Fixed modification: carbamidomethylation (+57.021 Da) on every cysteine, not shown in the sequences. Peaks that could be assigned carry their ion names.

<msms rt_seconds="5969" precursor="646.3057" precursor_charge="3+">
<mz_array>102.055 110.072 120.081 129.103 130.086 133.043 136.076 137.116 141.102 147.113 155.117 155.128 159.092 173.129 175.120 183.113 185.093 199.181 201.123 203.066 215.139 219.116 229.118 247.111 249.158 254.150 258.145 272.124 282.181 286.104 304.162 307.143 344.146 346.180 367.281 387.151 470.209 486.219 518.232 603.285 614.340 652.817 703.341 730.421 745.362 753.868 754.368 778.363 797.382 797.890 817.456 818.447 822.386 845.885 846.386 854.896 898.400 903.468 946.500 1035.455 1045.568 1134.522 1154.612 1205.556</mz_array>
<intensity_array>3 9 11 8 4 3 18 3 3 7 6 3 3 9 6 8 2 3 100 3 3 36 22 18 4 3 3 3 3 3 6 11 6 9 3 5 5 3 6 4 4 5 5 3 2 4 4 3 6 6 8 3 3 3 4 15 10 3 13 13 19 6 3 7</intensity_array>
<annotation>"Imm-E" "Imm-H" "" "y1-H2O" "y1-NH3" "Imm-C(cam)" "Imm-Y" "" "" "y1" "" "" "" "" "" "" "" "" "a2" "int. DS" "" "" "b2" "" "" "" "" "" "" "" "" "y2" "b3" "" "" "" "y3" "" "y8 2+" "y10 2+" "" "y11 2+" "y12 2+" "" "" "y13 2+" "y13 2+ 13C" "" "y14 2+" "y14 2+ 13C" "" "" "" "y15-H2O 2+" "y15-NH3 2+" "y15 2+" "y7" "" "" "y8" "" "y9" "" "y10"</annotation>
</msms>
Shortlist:
#1 N(deam)LDSTTVAVHGEEIYCK (prob. 99%)
Molecular formula: C82H129N21O31S | Mass error: +3.5 ppm | Intensity explained: 58% | Protein's organism: Homo sapiens | Neutral mass: 1935.895 Da

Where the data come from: The sample was sourced from Homo sapiens. The proteins had been digested by trypsin. Fragmentation | HCD.